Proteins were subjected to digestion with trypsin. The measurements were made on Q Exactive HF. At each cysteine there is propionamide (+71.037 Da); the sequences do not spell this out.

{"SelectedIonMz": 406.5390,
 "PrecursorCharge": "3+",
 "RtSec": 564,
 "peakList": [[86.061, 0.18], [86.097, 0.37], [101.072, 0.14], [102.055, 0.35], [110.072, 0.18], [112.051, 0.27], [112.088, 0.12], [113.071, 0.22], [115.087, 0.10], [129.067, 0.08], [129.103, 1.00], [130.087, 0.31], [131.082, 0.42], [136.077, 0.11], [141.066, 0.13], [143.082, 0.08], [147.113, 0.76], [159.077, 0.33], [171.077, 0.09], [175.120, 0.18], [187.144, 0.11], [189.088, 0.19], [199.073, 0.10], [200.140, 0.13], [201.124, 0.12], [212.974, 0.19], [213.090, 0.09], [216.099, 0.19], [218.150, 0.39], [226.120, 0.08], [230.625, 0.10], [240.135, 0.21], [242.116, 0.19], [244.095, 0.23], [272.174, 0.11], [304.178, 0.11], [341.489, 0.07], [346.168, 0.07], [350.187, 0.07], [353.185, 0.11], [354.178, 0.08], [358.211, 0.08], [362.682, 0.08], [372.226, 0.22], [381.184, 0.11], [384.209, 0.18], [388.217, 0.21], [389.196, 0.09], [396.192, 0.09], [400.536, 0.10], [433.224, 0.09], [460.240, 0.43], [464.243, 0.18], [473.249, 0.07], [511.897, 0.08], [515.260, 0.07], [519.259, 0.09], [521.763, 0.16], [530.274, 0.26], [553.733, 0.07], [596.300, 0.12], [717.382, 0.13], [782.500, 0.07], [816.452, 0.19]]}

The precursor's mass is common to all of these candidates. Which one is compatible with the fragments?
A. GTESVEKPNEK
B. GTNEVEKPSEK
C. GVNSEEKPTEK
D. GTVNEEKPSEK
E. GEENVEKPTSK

Chosen: B (GTNEVEKPSEK).

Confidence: 0.99
Labelled peaks: 102.055 immonium E; 129.103 y1-H2O; 130.087 y1-NH3; 131.082 a2; 141.066 b2-H2O; 147.113 y1; 159.077 b2; 230.625 y4^2; 350.187 y6-H2O^2; 400.536 parent-H2O^3; 460.240 y4; 464.243 y8-H2O^2; 473.249 y8^2; 521.763 y9-NH3^2; 530.274 y9^2; 717.382 y6; 816.452 y7